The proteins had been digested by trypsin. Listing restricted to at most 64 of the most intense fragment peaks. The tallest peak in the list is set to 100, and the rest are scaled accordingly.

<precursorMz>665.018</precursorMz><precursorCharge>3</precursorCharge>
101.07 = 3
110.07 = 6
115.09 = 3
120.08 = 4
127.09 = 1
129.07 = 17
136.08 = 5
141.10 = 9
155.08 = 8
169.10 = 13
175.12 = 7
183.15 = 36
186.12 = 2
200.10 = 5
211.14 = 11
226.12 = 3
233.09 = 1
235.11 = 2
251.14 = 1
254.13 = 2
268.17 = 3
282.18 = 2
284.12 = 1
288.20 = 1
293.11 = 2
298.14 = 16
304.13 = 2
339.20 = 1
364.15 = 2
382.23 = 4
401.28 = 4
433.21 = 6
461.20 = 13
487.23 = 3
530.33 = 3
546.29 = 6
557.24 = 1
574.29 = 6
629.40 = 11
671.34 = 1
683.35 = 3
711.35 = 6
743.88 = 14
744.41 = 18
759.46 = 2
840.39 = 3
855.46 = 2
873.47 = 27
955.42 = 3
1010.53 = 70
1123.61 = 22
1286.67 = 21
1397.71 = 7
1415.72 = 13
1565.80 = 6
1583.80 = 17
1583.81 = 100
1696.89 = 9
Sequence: AGAPLPAEYLHEDVELLR (very strong)
Mods: none
Molecular formula: C90H141N23O28
Calculated mass: 1992.0316 Da
Intensity explained: 80%
Bonds covered: 14 of 17
Observed mass: 1992.032 Da
Explained peaks:
101.07 = 3 a2
110.07 = 6 immonium H
115.09 = 3 ?
120.08 = 4 ?
127.09 = 1 ?
129.07 = 17 ?
136.08 = 5 immonium Y
141.10 = 9 AP-CO internal
155.08 = 8 ?
169.10 = 13 AP internal
175.12 = 7 y1
183.15 = 36 PL-CO internal
186.12 = 2 ?
200.10 = 5 b3
211.14 = 11 PL internal
226.12 = 3 GAP internal
233.09 = 1 ?
235.11 = 2 ?
251.14 = 1 ?
254.13 = 2 ?
268.17 = 3 ?
282.18 = 2 APL internal
284.12 = 1 ?
288.20 = 1 y2
293.11 = 2 EY internal
298.14 = 16 PAE internal
304.13 = 2 ?
339.20 = 1 GAPL internal
364.15 = 2 AEY internal
382.23 = 4 ?
401.28 = 4 y3
433.21 = 6 ?
461.20 = 13 PAEY internal
487.23 = 3 ?
530.33 = 3 y4
546.29 = 6 ?
557.24 = 1 ?
574.29 = 6 PAEYL internal
629.40 = 11 y5
671.34 = 1 PLPAEY internal
683.35 = 3 ?
711.35 = 6 PAEYLH internal
743.88 = 14 y12++
744.41 = 18 ?
759.46 = 2 ?
840.39 = 3 ?
855.46 = 2 y7-H2O
873.47 = 27 y7
955.42 = 3 ?
1010.53 = 70 y8
1123.61 = 22 y9
1286.67 = 21 y10
1397.71 = 7 y11-H2O
1415.72 = 13 y11
1565.80 = 6 y13-H2O
1583.80 = 17 ?
1583.81 = 100 y13
1696.89 = 9 y14